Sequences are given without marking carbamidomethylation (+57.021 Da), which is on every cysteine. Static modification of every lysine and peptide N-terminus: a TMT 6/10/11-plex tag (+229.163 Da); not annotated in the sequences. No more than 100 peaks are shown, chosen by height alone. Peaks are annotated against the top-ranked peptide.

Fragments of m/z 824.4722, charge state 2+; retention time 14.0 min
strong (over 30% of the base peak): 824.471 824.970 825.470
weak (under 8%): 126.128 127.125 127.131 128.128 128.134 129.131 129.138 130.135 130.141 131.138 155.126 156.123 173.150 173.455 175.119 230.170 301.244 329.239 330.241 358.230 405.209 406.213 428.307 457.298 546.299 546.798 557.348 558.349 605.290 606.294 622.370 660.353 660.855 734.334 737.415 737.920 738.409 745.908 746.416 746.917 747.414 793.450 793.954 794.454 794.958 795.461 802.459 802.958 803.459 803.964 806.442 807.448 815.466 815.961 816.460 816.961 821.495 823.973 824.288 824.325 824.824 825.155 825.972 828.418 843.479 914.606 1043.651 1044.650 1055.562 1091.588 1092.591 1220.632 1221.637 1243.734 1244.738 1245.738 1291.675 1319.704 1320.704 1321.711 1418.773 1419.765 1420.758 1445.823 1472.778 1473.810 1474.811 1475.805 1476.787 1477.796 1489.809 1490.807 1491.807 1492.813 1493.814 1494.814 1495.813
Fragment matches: reporter ion (126.128), reporter ion (127.125), reporter ion (127.131), reporter ion (128.128), reporter ion (128.134), reporter ion (129.131), reporter ion (129.138), reporter ion (130.135), reporter ion (130.141), reporter ion (131.138), y1 (175.119), whole tag (230.170), a1 (301.244), b1 (329.239), b1 iso1 (330.241), y3 (405.209), y3 iso1 (406.213), b2 (428.307), y7^2 (546.299), y7^2 iso1 (546.798), b3 (557.348), int. KEA (558.349), y5 (605.290), y5 iso1 (606.294), b7^2 (622.370), y9^2 (660.353), y9^2 iso1 (660.855), y6 (734.334), b9^2 (737.415), b9^2 iso1 (737.920), precursor-H2O^2 (815.466), precursor-NH3^2 (815.961), precursor-NH3^2 iso1 (816.460), precursor-NH3^2 iso2 (816.961), precursor^2 (824.471), precursor^2 iso1 (824.970), precursor^2 iso2 (825.470), precursor^2 iso3 (825.972), b4 (914.606), b5 (1043.651), b5 iso1 (1044.650), y7 (1091.588), y7 iso1 (1092.591), y8 (1220.632), y8 iso1 (1221.637), b7 (1243.734), b7 iso1 (1244.738), b7 iso2 (1245.738), y9 (1319.704), y9 iso1 (1320.704), y9 iso2 (1321.711), a9 (1445.823), b9 (1473.810), b9 iso1 (1474.811), b9 iso2 (1475.805)
Ranking:
1) VVEKEAETER (prob. 99%)
Modified residues: only the fixed ones
Chemical formula: C65[13C]8H124N16[15N]2O24
Calculated mass: 1646.9245 Da
Bonds covered: 7 of 9
Measured neutral mass: 1646.930 Da

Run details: The biological material was derived from Homo sapiens. Sample conditions: material: sperm from semen; clinical group: normal. Enzymatic digestion was performed using trypsin. Spectra from Orbitrap Fusion, fragmentation method HCD.